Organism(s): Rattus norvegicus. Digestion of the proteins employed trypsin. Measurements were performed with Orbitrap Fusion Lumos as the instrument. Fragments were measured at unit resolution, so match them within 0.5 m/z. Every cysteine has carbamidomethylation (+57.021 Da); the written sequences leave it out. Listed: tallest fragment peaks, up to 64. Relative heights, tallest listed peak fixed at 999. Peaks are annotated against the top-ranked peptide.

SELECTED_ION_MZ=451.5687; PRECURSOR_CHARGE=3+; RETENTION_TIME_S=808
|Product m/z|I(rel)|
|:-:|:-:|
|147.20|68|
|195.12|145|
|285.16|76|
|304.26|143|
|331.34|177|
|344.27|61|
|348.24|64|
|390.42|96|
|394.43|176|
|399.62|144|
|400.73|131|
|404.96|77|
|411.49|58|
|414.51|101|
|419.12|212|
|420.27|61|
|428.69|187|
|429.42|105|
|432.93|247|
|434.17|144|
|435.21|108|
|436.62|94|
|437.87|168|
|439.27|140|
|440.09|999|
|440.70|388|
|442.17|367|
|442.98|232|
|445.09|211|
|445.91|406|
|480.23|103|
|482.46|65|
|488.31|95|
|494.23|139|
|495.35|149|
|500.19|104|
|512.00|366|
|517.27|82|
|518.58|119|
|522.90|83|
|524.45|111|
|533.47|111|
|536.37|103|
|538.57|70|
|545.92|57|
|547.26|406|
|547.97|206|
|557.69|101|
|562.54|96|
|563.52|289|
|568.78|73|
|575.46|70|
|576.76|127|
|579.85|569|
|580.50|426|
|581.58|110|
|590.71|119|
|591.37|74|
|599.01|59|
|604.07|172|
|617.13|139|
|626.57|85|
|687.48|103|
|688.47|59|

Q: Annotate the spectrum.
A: 147.20 y1, 517.27 y5, 522.90 y9++, 579.85 y10++, 195.12 b2, 512.00 b9++, 547.26 b10++, 500.19 y5-NH3

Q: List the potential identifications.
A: GHNEREIADAIK
Match confidence: 99%

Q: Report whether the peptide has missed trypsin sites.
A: 1 (after R5).